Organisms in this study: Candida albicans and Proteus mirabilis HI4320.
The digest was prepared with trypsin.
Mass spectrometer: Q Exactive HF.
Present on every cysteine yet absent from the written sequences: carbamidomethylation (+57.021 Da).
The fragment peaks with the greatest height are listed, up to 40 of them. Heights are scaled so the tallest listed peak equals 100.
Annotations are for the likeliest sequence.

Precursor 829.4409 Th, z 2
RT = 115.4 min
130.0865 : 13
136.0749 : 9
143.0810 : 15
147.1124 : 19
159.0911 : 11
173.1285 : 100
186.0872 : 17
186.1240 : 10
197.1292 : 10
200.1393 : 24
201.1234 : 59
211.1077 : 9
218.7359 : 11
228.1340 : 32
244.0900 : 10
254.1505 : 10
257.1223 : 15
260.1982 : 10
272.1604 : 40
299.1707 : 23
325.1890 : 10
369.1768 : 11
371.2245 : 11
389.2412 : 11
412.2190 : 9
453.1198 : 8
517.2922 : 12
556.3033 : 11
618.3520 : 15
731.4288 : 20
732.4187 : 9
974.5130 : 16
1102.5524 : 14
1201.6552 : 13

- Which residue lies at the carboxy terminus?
  Lysine, i.e. K.

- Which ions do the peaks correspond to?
    147.1124 y1 +K
  260.1982 y2 +L
  389.2412 y3 +E
  517.2922 y4 +Q
  618.3520 y5 +T
  731.4288 y6 +L
  974.5130 y8 +NE
  1102.5524 y9 +Q
  1201.6552 y10 +V
  201.1234 b2 +SL
  272.1604 b3 +A
  556.3033 b6 +ANV
  130.0865 y1-NH3
  371.2245 y3-H2O
  254.1505 b3-H2O
  325.1890 b4-H2O
  173.1285 a2
  143.0810 internal AA
  186.0872 internal AN
  200.1393 internal VQ-CO
  228.1340 internal VQ
  257.1223 internal AAN

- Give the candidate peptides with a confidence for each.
  SLAANVQNELTQELK (prob. 0.99)

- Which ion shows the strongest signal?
  m/z 173.1285 represents a2, namely the first 2 residues (SL), charge 1+, minus CO.